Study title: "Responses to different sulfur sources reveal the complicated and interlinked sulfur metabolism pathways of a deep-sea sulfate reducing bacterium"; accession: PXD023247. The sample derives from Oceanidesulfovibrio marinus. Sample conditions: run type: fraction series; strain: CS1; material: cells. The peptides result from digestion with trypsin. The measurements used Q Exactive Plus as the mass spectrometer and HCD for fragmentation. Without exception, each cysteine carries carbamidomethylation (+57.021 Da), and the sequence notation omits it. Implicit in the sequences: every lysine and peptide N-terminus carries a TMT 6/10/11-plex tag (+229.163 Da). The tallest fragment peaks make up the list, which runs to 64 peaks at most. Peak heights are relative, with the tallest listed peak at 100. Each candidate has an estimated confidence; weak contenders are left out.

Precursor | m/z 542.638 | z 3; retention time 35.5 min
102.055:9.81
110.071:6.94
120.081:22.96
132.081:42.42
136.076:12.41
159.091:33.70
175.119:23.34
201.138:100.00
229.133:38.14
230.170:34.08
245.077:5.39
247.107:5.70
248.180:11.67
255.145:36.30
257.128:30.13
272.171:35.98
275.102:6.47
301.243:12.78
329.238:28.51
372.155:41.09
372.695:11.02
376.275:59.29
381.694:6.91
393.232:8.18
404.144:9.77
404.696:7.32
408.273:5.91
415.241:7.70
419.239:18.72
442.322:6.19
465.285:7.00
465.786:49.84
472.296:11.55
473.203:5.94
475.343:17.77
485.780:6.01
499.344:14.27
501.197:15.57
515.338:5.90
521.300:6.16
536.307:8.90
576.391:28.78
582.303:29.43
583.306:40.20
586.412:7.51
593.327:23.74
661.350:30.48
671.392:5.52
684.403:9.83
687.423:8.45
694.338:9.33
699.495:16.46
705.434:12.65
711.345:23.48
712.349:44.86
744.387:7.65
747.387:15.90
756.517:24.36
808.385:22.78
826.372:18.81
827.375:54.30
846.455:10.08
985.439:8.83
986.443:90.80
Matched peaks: 376.28 is y(1) +K, 475.34 is y(2) +V, 576.39 is y(3) +T, 705.43 is y(4) +E, 661.35 is b(4), 808.39 is b(5) +M[Oxidation], 687.42 is y(4)-H2O, 744.39 is b(5)-CH4SO, 521.30 is parent-CH4SO³⁺, 102.06 is Imm-E, 159.09 is Imm-W, 230.17 is intact tag
Candidate: STWGM[Oxidation]IETVK, near certain, 99%
Formula: C67[13C]8H122N14[15N]2O21S | Theoretical neutral mass: 1624.8900 Da | Share of listed intensity explained: 20% | Cleavages seen: 6 of 9 | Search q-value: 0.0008 | Source protein: 50S ribosomal protein L30 (rpmD, A0A6P1ZDA6) | Measured neutral mass: 1624.892 Da